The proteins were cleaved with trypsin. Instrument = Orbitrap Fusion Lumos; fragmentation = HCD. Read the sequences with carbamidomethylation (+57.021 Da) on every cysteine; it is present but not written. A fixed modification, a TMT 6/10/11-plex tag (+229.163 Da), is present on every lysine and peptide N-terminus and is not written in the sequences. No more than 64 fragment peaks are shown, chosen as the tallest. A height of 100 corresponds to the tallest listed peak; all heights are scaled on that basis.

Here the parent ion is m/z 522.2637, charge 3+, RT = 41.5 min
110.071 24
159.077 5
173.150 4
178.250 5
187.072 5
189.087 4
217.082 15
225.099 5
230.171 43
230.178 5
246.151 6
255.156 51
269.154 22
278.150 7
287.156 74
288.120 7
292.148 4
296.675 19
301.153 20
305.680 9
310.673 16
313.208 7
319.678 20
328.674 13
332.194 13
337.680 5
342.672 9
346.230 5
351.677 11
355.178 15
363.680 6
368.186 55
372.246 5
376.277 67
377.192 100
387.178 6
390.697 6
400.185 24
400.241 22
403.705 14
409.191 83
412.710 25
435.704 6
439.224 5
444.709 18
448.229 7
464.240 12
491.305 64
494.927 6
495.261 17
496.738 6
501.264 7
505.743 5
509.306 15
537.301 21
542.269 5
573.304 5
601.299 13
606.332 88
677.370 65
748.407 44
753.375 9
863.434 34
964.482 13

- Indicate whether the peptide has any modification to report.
  Yes. The peptide carries the following: oxidation on M1.

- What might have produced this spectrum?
  M[+15.9949]SHTDAADDK [confident, 99%]

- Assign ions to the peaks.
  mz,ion
110.071,imm H
159.077,int(DA-CO)
187.072,int(DA)
189.087,int(TD-CO)
217.082,int(TD)
225.099,int(SH)
230.171,intact tag
288.120,int(TDA)
292.148,b3-H2O^2
301.153,b3^2
342.672,b4-H2O^2
351.677,b4^2
376.277,y1
400.185,b5-H2O^2
400.241,b2-CH4SO
409.191,b5^2
435.704,b6-H2O^2
444.709,b6^2
464.240,b2
491.305,y2
537.301,b3-CH4SO
542.269,y8-H2O^2
573.304,a3
601.299,b3
606.332,y3
677.370,y4
748.407,y5
753.375,b5-CH4SO
863.434,y6
964.482,y7

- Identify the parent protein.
  ABC transporter related (Dhaf_0340, B8G1N4), residues 434 to 443.

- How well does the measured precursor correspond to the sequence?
  Referenced to the computed m/z of 522.2608, the error is +5.6 ppm.

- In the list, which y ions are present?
  y1, y2, y3, y4, y5, y6 and y7.

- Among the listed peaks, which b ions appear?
  b2, b3, b4, b5 and b6.